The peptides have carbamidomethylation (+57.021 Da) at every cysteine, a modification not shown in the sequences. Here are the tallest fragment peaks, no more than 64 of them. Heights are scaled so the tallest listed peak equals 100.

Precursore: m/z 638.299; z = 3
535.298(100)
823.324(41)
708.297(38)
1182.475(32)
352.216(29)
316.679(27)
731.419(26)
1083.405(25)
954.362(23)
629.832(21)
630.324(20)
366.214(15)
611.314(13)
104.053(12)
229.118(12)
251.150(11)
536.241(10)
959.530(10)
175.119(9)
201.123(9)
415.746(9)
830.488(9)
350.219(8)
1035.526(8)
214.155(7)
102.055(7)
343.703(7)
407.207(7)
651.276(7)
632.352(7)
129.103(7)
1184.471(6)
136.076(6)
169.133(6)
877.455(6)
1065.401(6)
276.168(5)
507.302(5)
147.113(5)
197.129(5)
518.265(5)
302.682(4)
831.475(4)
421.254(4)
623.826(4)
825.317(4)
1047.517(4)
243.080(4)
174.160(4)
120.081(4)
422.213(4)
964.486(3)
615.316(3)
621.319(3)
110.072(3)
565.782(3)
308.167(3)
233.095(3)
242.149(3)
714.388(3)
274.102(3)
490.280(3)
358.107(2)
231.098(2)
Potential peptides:
#1 IHVANPVVEMDGDEMTR: 99%
PTMs: none
Chemical formula: C79H129N23O28S2
Calculated mass: 1911.8819 Da
Share of listed intensity explained: 70%
Backbone bonds with an ion: 14 of 16
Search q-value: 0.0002
Neutral mass: 1911.875 Da
Peak labels:
y1	175.119
y2	276.168
y3	407.207
y5	651.276
y6	708.297
y7	823.324
y8	954.362
y9	1083.405
y10	1182.475
b2	251.150
b3	350.219
b4	421.254
b5	535.298
b6	632.352
b6 2+	316.679
b7	731.419
b7 2+	366.214
b8	830.488
b8 2+	415.746
b9	959.530
y9-H2O	1065.401
b6-NH3 2+	308.167
b7-NH3	714.388
a5	507.302
int PV-CO	169.133
int PV	197.129
int VE-CO	201.123
int VE	229.118
int MT	233.095
int HVAN	422.213
imm E	102.055
imm M	104.053
imm H	110.072

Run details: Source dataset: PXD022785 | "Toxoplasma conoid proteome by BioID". The sample was prepared from Toxoplasma gondii RH. Sample details: strain: RH Δku80 TATi; material: tachyzoites; treatment: biotin; dose: 150 µM; time: 24 h; medium: ED1 medium in human foreskin fibroblasts; extract: streptavidin pulldown. The digestion used trypsin. Instrument used: Q Exactive.